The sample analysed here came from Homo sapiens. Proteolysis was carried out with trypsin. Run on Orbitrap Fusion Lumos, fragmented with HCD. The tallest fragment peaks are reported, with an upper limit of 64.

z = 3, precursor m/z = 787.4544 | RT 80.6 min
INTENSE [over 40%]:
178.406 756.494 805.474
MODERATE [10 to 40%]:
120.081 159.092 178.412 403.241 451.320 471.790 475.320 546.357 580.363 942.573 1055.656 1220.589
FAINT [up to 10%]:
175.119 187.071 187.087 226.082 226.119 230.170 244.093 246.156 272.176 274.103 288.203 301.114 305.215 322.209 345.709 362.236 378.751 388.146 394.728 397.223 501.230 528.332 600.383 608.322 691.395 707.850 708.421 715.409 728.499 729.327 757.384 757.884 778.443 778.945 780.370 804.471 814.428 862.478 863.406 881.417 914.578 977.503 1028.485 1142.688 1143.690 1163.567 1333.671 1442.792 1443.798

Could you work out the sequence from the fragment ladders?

The precursor has m/z 787.4544 and charge 3+, which gives a neutral mass of 2359.341 Da.

y series from the C-terminal end, starting value H2O + H+ (19.018):
y1 451.320: +432.302 = K(+304.21)
y2 580.363: +129.043 = E
y3 708.421: +128.058 = Q
y4 805.474: +97.053 = P
Whole peptide (MH+) minus the last y ion: 1554.87 = an open gap

Here is the b series, read from the N-terminus and starting from a proton (1.007):
b1 362.236: +361.229 = G with the terminal +304.21
b2 475.320: +113.084 = L/I
b3 546.357: +71.037 = A
b5 756.494: +210.137 = a gap, perhaps L/I + P
b6 942.573: +186.079 = W
b7 1055.656: +113.083 = L/I
b8 1142.688: +87.032 = S
b(n) 1442.792: +300.104 = a gap, perhaps H + Y, or N + W

Across the two ladders, b 1442.792 to the complement of y 805.474: 113.09 = L/I

Putting the steps together: (+304.21)-GLA<210.137>WLS<300.104>LPQEK(+304.21). This is not a full sequence. Leu and Ile weigh the same, so both are written L.

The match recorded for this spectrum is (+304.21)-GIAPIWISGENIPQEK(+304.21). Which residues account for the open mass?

- PI: calculated 210.137, observed 210.137
- GEN: calculated 300.107, observed 300.104
Total: 2359.340 Da calculated, 2359.341 Da from the precursor.

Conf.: 0.99
What each peak is:
451.320  y1
580.363  y2
708.421  y3
805.474  y4
403.241  y4^2
362.236  b1
475.320  b2
546.357  b3
756.494  b5
942.573  b6
1055.656  b7
1142.688  b8
1442.792  b11
691.395  y3-NH3
345.709  y3-H2O^2
394.728  y4-NH3^2
728.499  a5
914.578  a6
187.071  int(GE)
226.082  int(EN-H2O)
226.119  int(PQ)
244.093  int(EN)
274.103  int(SGE)
301.114  int(GEN)
388.146  int(SGEN)
397.223  int(PIW)
159.092  W immonium
305.215  cleaved tag
1143.690  b8+i
1443.798  b11+i